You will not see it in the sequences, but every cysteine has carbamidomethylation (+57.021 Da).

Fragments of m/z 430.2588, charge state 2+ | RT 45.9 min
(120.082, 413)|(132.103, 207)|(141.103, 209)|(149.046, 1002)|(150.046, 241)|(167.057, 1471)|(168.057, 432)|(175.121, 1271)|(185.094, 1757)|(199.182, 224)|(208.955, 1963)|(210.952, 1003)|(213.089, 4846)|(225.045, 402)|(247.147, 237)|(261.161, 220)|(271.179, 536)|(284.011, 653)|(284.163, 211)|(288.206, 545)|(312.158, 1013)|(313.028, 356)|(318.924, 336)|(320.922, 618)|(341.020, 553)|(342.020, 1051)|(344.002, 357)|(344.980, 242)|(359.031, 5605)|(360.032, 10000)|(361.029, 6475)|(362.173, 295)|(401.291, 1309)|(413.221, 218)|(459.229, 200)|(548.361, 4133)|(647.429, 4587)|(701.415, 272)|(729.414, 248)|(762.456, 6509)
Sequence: PDVFILR [almost certain]
Calculated mass: 858.4963 Da; Precursor mass error: +7.8 ppm; Matched intensity: 45%; Backbone bonds with an ion: 6 of 6; From protein: ATP-binding cassette sub-family B member 5 (ABCB5, Q2M3G0); Precursor neutral mass: 858.503 Da; Residues the ladder does not order: none
Fragment annotation: 175.121 (y1); 288.206 (y2); 401.291 (y3); 548.361 (y4); 647.429 (y5); 762.456 (y6); 213.089 (b2); 312.158 (b3); 459.229 (b4); 271.179 (y2-NH3); 185.094 (a2); 284.163 (a3); 247.147 (internal VF); 261.161 (internal FI); 362.173 (internal DVF); 120.082 (imm. F)

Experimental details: Species: Homo sapiens. The proteins were cleaved with trypsin. The method of fragmentation was HCD.